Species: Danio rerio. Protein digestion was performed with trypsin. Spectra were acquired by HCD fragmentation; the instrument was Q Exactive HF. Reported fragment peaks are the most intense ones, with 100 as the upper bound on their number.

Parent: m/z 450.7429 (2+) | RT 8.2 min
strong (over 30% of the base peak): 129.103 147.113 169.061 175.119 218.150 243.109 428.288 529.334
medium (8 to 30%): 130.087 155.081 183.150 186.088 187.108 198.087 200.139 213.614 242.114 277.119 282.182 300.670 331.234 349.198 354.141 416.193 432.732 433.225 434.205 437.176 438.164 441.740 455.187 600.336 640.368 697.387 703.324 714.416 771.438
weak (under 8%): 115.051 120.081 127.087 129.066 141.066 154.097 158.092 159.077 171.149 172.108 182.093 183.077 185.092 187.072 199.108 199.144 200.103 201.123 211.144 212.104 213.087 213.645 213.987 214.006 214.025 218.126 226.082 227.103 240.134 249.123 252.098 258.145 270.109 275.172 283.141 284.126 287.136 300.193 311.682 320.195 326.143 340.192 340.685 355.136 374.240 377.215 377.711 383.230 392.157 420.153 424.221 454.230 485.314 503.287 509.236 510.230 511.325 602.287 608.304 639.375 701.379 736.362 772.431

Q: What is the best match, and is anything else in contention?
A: QATPEVQK (prob. 99%)

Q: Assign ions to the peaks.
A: y_1 (147.113); y_2 (275.172); y_3 (374.240); y_4 (503.287); y_5 (600.336); y_5(2+) (300.670); y_6 (701.379); b_2 (200.103); y_1-H2O (129.103); y_1-NH3 (130.087); y_2-NH3 (258.145); y_7-H2O(2+) (377.711); b_2-H2O (182.093); b_2-NH3 (183.077); b_3-H2O (283.141); b_3-NH3 (284.126); b_5-H2O (509.236); b_6-H2O (608.304); b_7-H2O (736.362); a_2 (172.108); precursor-H2O(2+) (441.740)

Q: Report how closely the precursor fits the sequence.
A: Taking 450.7429 as the calculated m/z, the error equals 0.0 ppm.

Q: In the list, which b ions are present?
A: b2.

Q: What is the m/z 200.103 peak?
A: m/z 200.103: b_2, the first 2 residues (QA), charge 1+.

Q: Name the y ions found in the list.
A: y1, y2, y3, y4, y5 and y6.